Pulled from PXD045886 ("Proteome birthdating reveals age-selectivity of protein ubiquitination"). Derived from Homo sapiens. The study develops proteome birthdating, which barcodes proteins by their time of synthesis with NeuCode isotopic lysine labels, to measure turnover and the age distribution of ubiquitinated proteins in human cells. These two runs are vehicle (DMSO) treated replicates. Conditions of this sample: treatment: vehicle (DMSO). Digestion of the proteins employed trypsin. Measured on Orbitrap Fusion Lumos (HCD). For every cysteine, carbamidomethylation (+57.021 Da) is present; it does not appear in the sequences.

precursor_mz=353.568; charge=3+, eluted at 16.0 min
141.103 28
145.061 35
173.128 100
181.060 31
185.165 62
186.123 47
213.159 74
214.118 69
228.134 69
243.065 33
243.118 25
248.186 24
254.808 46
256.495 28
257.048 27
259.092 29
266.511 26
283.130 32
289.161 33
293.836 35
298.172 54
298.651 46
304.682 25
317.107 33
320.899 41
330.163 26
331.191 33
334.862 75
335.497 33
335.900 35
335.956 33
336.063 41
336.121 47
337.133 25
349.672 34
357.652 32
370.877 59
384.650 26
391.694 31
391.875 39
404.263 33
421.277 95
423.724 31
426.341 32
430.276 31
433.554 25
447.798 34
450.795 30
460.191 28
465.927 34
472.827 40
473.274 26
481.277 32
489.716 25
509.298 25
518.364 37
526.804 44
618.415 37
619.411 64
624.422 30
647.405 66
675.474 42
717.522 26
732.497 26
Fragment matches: 518.364 [y4], 619.411 [y5], 732.497 [y6], 472.827 [y8++], 228.134 [b2], 331.191 [b6-NH3++]
Likeliest peptide: NIVLTHLIK[+8.0142] [tentative, 50%]; something else [tentative, 50%]
Neutral mass: 1057.682 Da